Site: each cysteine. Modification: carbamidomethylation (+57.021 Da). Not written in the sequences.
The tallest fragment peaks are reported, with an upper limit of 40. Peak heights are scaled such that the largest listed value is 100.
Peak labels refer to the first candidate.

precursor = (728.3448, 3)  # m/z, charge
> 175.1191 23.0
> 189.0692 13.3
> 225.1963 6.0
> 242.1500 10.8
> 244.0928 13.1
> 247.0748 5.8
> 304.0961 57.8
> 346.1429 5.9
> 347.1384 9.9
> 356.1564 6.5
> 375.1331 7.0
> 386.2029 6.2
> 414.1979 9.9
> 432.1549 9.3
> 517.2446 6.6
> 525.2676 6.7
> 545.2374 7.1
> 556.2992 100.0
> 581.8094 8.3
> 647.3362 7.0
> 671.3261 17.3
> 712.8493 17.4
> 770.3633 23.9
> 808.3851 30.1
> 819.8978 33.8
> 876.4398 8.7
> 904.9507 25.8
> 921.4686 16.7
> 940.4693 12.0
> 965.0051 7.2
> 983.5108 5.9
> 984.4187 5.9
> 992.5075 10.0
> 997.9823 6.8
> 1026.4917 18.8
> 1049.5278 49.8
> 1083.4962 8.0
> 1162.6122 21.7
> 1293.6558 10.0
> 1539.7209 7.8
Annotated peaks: y1 175.1191, b2 189.0692, internal AGL 242.1500, internal GDA 244.0928, internal DM 247.0748, b3 304.0961, internal VDM 346.1429, a4 347.1384, b4 375.1331, b5 432.1549, a6 517.2446, y9 2+ 525.2676, b6 545.2374, y4 556.2992, y10 2+ 581.8094, y11 2+ 647.3362, y5 671.3261, y12 2+ 712.8493, y13 2+ 770.3633, y6 808.3851, y14 2+ 819.8978, y15 2+ 876.4398, y16 2+ 904.9507, y7 921.4686, y17 2+ 940.4693, y8 992.5075, y18 2+ 997.9823, y19 2+ 1026.4917, y9 1049.5278, y10 1162.6122, y11 1293.6558, y13 1539.7209
Proposed peptides:
* MGDAGLVDMMLGALHDPFHR (confidence 0.99)
Mods: none
Molecular formula: C94H147N27O27S3
Theoretical neutral mass: 2182.0122 Da
Mass error: +0.2 ppm
Intensity explained: 92%
Cleavages seen: 17 of 19
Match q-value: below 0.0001
Organism: Cupriavidus necator
Residues the ladder does not order: P17-H19

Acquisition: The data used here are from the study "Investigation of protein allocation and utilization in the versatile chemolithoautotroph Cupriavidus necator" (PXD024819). The sample analysed here came from Cupriavidus necator H16. Sample details: strain: H16 (DSM 428); genome: GCA_000009285.2; material: whole cells; setting: chemostat steady state; medium: minimal medium, ammonium limitation (fructose carbon source); dilution rate: 0.25 per hour. For digestion, trypsin was used. The instrument in this experiment was Q Exactive HF; ions were fragmented by HCD.